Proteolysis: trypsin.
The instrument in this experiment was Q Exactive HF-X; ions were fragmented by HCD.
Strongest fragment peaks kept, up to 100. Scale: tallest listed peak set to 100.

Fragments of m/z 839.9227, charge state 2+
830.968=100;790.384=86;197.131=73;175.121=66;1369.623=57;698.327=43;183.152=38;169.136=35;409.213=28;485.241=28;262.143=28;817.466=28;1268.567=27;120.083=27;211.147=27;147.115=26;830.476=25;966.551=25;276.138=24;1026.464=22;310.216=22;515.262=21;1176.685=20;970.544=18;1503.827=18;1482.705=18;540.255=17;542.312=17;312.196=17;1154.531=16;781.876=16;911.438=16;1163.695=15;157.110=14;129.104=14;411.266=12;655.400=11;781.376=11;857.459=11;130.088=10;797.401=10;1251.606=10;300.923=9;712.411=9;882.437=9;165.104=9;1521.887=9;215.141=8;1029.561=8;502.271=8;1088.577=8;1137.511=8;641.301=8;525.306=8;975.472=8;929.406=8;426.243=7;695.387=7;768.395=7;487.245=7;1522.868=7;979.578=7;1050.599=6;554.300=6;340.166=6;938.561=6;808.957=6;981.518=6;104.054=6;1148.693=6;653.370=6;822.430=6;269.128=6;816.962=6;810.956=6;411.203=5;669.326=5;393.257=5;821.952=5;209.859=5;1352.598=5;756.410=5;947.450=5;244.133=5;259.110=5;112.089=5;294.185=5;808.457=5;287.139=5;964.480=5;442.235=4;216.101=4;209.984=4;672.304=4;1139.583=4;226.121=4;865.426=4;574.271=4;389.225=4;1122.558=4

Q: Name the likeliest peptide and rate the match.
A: VPITNQDNVGTMFDK
How sure: almost certain, 99%

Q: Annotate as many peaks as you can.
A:
- 104.054: Imm-M
- 120.083: Imm-F
- 129.104: y1-18
- 130.088: y1-17
- 147.115: y1
- 169.136: a2
- 183.152: internal-PI-28
- 197.131: b2
- 211.147: internal-PI
- 215.141: internal-IT
- 216.101: internal-TN
- 244.133: y2-18
- 262.143: y2
- 294.185: internal-PIT-18
- 310.216: b3
- 312.196: internal-PIT
- 393.257: b4-18
- 409.213: y3
- 411.266: b4
- 426.243: internal-PITN
- 525.306: b5
- 540.255: y4
- 554.300: internal-PITNQ
- 641.301: y5
- 653.370: b6
- 669.326: internal-PITNQD
- 698.327: y6
- 768.395: b7
- 781.376: y14-18^2+
- 781.876: y14-17^2+
- 790.384: y14^2+
- 797.401: y7
- 882.437: b8
- 911.438: y8
- 964.480: b9-17
- 981.518: b9
- 1026.464: y9
- 1122.558: b11-17
- 1137.511: y10-17
- 1139.583: b11
- 1154.531: y10
- 1268.567: y11
- 1352.598: y12-17
- 1369.623: y12
- 1482.705: y13
Likely interfering peptide: RTGAEIAGPIPLPTER (2+), giving y1 175.121, y4 502.271, b5 515.262, y6 712.411, b8 756.410, b10 966.551, y11 1163.695, b12 1176.685, b15 1503.827